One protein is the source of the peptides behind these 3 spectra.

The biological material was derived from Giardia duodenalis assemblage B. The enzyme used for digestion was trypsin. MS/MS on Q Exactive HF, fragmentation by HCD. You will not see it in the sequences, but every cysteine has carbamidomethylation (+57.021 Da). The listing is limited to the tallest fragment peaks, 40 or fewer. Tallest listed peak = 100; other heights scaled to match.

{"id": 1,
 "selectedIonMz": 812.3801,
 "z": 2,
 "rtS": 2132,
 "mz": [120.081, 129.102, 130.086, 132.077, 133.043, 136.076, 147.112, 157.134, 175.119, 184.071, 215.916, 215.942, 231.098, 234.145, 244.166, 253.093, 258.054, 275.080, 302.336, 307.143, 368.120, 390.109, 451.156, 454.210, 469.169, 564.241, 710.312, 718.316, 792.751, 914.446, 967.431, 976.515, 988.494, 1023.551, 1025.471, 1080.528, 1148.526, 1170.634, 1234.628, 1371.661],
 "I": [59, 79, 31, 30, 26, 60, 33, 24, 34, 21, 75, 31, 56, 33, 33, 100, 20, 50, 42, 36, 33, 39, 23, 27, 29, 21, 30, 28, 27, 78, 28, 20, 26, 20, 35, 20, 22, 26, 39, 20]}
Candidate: DHDTLQPVTYFCK (almost certain, 99%)
Peak labels: Imm-F = 120.081, y1-H2O = 129.102, y1-NH3 = 130.086, Imm-C(cam) = 133.043, Imm-Y = 136.076, y1 = 147.112, b2 = 253.093, y2 = 307.143, b3 = 368.120, b4-H2O = 451.156, y3 = 454.210, b4 = 469.169, b5-H2O = 564.241, b6 = 710.312, y5 = 718.316, y7 = 914.446, y8-NH3 = 1025.471, y11 = 1371.661

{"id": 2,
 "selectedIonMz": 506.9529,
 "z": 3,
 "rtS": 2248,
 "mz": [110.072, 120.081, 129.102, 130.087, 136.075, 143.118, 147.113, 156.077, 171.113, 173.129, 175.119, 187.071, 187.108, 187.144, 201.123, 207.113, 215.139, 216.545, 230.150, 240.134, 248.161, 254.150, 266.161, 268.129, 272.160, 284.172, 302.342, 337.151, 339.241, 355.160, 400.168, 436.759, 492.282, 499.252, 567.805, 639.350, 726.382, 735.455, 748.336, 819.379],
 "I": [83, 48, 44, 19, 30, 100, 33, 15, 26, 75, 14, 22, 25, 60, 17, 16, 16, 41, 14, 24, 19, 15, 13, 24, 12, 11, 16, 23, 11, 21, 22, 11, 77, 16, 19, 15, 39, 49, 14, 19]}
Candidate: GLTIFDHPLIQHK (almost certain, 99%)
Peak labels: Imm-H = 110.072, Imm-F = 120.081, y1-H2O = 129.102, y1-NH3 = 130.087, a2 = 143.118, y1 = 147.113, b2 = 171.113, b3-H2O = 254.150, y2-H2O = 266.161, b3 = 272.160, y2 = 284.172, y7++ = 436.759, y9++ = 567.805, y6 = 735.455

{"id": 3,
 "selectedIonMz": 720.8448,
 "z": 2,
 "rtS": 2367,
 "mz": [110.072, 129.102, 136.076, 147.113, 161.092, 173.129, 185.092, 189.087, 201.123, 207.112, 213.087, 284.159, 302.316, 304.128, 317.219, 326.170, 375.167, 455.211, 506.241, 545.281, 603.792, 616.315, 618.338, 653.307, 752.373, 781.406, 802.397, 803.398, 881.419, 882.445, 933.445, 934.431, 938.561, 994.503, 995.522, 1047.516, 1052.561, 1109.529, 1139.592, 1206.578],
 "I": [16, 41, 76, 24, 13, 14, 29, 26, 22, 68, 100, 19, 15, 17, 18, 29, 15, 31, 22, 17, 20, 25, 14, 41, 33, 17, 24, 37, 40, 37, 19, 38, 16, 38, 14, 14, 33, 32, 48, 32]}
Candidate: AYPDIEVFCAQK (almost certain, 99%)
Peak labels: y1-H2O = 129.102, Imm-Y = 136.076, y1 = 147.113, a2 = 207.112, internal-PDI = 326.170, internal-PDIE = 455.211, y4 = 506.241, y10++ = 603.792, y5 = 653.307, y6 = 752.373, y7 = 881.419, y8 = 994.503, y9 = 1109.529, y10 = 1206.578
Probably mixed in: TSISGLTYSVDGLK (2+), giving b2 = 189.087, y3 = 317.219, y7 = 781.406, y10 = 1052.561, y11 = 1139.592

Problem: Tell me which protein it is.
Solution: uracil phosphoribosyltransferase (QR46_3486, A0A132NR70).

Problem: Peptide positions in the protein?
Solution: GLTIFDHPLIQHK (2-14), DHDTLQPVTYFCK (104-116), AYPDIEVFCAQK (175-186).

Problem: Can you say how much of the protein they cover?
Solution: 38/211 residues (18%).